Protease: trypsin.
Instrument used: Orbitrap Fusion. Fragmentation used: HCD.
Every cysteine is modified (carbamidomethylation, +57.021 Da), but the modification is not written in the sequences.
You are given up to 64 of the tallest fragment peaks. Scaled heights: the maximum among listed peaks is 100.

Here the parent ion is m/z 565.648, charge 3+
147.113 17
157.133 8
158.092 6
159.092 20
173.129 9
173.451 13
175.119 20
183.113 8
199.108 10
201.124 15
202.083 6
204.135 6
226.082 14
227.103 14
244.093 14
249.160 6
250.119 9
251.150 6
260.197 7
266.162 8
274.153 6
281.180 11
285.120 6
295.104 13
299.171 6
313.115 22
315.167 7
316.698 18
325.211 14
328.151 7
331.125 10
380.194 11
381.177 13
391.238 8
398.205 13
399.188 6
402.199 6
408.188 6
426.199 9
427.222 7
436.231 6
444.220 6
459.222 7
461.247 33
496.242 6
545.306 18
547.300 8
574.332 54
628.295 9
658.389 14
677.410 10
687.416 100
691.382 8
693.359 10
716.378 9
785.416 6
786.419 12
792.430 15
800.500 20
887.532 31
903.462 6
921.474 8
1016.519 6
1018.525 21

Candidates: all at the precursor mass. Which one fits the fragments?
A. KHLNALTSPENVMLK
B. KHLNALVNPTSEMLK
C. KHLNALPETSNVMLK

It is C, KHLNALPETSNVMLK. Matching the b and y ions to the spectrum gives 6 for A, 6 for B and 9 for C.

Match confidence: 0.99
Ions assigned: y1 147.113, y2 260.197, b2 266.162, b5-NH3 2+ 274.153, y3 391.238, b5-NH3 547.300, b6 677.410, y6 691.382, y7 792.430, y8-H2O 903.462, y8 921.474, y9 1018.525